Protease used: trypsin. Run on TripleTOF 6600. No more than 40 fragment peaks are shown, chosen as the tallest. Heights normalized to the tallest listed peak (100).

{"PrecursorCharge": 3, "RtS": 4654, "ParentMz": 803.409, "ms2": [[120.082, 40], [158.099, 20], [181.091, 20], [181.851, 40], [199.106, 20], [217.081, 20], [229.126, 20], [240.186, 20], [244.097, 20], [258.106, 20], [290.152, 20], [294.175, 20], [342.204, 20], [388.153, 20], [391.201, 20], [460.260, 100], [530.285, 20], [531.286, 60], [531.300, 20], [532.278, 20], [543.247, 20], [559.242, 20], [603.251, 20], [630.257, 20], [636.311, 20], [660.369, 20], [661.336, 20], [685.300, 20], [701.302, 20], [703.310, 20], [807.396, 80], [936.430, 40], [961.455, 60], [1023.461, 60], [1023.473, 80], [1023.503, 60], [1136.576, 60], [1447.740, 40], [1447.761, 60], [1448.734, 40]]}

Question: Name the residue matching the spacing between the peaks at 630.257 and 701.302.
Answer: With a residue mass of 71.037, alanine (A) matches the gap of 71.045.

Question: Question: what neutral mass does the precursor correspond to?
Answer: 2407.205 Da, where the mass equals 3 times (m/z − 1.00728).

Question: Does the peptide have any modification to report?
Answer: None to report.

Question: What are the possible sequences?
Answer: SEDQVAAFIPTILSEFEAGVER (99%)

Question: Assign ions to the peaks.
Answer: 460.260: y4+, 531.286: y5+ +A, 807.396: y7+ +FE, 936.430: y8+ +E, 1023.473: y9+ +S, 1136.576: y10+ +L, 1447.740: y13+ +PTI, 217.081: b2+ +SE, 559.242: b5+ +DQV, 630.257: b6+ +A, 701.302: b7+ +A, 961.455: b9+ +FI, 158.099: y1-NH3+, 199.106: int. PT, 258.106: int. EAG, 290.152: int. AAF, 120.082: imm. F, 1448.734: y13+ isotope

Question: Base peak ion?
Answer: The identity of the m/z 460.260 peak is y4+: the last 4 residues (GVER), charge 1+.

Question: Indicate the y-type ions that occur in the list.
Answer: y4, y5, y7, y8, y9, y10 and y13.